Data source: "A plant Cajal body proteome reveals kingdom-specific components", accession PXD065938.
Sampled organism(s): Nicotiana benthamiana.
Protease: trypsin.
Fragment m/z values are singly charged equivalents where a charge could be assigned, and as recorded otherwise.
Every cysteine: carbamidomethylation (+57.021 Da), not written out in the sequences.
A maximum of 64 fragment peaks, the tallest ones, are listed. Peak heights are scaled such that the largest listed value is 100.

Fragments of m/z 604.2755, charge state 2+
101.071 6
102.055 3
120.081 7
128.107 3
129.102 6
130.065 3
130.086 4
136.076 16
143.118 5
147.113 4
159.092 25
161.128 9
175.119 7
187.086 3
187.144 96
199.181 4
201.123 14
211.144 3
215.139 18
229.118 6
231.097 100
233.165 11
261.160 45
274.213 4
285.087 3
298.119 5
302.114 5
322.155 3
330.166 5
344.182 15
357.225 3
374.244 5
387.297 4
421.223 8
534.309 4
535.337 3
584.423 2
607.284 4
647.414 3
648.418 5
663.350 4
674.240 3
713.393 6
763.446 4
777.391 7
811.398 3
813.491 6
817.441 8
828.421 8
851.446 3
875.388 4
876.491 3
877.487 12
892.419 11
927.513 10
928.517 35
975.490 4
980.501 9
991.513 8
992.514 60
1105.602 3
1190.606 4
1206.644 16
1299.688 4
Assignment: [Acetyl]-SWDNEIVM[Oxidation]R
Chance of being right: 90%
Could also be: none
Modifications: acetylation on the N-terminus and oxidation on M8
Formula: C51H78N14O18S
Calculated monoisotopic mass: 1206.5339 Da
Intensity explained: 14%
Bond coverage: 7 of 8
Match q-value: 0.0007
Observed mass: 1206.536 Da
Order not fixed by the main ion series: S1-W2
Peak labels:
immonium W 159.092
y7 892.419
y7-CH4SO 828.421
y3 421.223
y6 777.391
y1 175.119
y6-CH4SO 713.393
b2-H2O 298.119
y5 663.350
y4 534.309
y7-NH3 875.388
b5 674.240
y2 322.155
y3-CH4SO 357.225
a1 102.055